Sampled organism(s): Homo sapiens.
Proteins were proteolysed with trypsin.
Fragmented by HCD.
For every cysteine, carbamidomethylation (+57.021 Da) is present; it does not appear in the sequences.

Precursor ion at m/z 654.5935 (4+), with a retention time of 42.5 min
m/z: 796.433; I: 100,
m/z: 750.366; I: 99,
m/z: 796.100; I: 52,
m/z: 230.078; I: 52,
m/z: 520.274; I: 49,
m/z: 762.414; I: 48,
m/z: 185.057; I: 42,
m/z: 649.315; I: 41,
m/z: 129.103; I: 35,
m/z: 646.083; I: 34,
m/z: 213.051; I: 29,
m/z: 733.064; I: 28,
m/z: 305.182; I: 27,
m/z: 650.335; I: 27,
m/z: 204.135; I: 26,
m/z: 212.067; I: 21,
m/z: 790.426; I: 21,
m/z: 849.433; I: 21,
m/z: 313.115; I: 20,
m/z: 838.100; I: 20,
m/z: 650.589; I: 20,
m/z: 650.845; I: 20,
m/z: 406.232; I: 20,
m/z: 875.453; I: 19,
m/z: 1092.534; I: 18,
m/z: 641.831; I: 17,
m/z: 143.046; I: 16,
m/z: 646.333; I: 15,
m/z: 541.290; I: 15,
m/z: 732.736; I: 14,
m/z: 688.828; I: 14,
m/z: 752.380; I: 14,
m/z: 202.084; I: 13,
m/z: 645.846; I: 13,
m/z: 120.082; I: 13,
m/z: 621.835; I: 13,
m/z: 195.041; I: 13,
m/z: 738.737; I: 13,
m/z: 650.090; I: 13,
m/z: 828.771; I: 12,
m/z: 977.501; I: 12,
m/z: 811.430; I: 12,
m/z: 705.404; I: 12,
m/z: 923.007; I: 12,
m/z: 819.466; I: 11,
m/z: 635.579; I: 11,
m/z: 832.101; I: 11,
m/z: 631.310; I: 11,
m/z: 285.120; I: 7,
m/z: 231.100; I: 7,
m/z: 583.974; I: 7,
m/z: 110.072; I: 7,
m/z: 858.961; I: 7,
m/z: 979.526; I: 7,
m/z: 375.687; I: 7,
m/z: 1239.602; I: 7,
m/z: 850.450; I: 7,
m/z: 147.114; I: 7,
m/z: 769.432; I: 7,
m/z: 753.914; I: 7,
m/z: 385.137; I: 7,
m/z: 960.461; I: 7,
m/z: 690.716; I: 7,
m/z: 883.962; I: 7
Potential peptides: {"DNTAQQIKKVLHFDQVTENTTGK": 0.99}
Modifications: none; Elemental formula: C112H183N33O39; Precursor mass error: +3.7 ppm; Share of listed intensity explained: 72%; Cleavages seen: 16 of 22; Protein match: Serpin B3 (SERPINB3, P29508); Protein positions: 47-69; Species: Homo sapiens; Observed mass: 2614.345 Da
Fragment ions:
m/z: 796.433; I: 100; id: y21+++ M+1,
m/z: 750.366; I: 99; id: y7,
m/z: 796.100; I: 52; id: y21+++,
m/z: 230.078; I: 52; id: b2,
m/z: 520.274; I: 49; id: y5,
m/z: 762.414; I: 48; id: b13++,
m/z: 185.057; I: 42; id: none,
m/z: 649.315; I: 41; id: y6,
m/z: 129.103; I: 35; id: y1-H2O,
m/z: 646.083; I: 34; id: none,
m/z: 213.051; I: 29; id: b2-NH3,
m/z: 733.064; I: 28; id: none,
m/z: 305.182; I: 27; id: y3,
m/z: 650.335; I: 27; id: p-NH3++++,
m/z: 204.135; I: 26; id: y2,
m/z: 212.067; I: 21; id: b2-H2O,
m/z: 790.426; I: 21; id: none,
m/z: 849.433; I: 21; id: y8,
m/z: 313.115; I: 20; id: b3-H2O,
m/z: 838.100; I: 20; id: none,
m/z: 650.589; I: 20; id: p-NH3++++ M+1,
m/z: 650.845; I: 20; id: p-NH3++++ M+2,
m/z: 406.232; I: 20; id: y4,
m/z: 875.453; I: 19; id: b15-NH3++,
m/z: 1092.534; I: 18; id: y10,
m/z: 641.831; I: 17; id: none,
m/z: 143.046; I: 16; id: none,
m/z: 646.333; I: 15; id: none,
m/z: 541.290; I: 15; id: none,
m/z: 732.736; I: 14; id: none,
m/z: 688.828; I: 14; id: y12++,
m/z: 752.380; I: 14; id: none,
m/z: 202.084; I: 13; id: a2,
m/z: 645.846; I: 13; id: none,
m/z: 120.082; I: 13; id: immonium F,
m/z: 621.835; I: 13; id: none,
m/z: 195.041; I: 13; id: none,
m/z: 738.737; I: 13; id: y19+++,
m/z: 650.090; I: 13; id: p-H2O++++,
m/z: 828.771; I: 12; id: none,
m/z: 977.501; I: 12; id: y9,
m/z: 811.430; I: 12; id: b14-NH3++,
m/z: 705.404; I: 12; id: none,
m/z: 923.007; I: 12; id: y16++,
m/z: 819.466; I: 11; id: none,
m/z: 635.579; I: 11; id: none,
m/z: 832.101; I: 11; id: none,
m/z: 631.310; I: 11; id: y6-H2O,
m/z: 285.120; I: 7; id: none,
m/z: 231.100; I: 7; id: internal-TE,
m/z: 583.974; I: 7; id: none,
m/z: 110.072; I: 7; id: immonium H,
m/z: 858.961; I: 7; id: y15++,
m/z: 979.526; I: 7; id: none,
m/z: 375.687; I: 7; id: y7++,
m/z: 1239.602; I: 7; id: y11,
m/z: 850.450; I: 7; id: y15-NH3++,
m/z: 147.114; I: 7; id: y1,
m/z: 769.432; I: 7; id: none,
m/z: 753.914; I: 7; id: b13-NH3++,
m/z: 385.137; I: 7; id: b4-NH3,
m/z: 960.461; I: 7; id: y9-NH3,
m/z: 690.716; I: 7; id: none,
m/z: 883.962; I: 7; id: b15++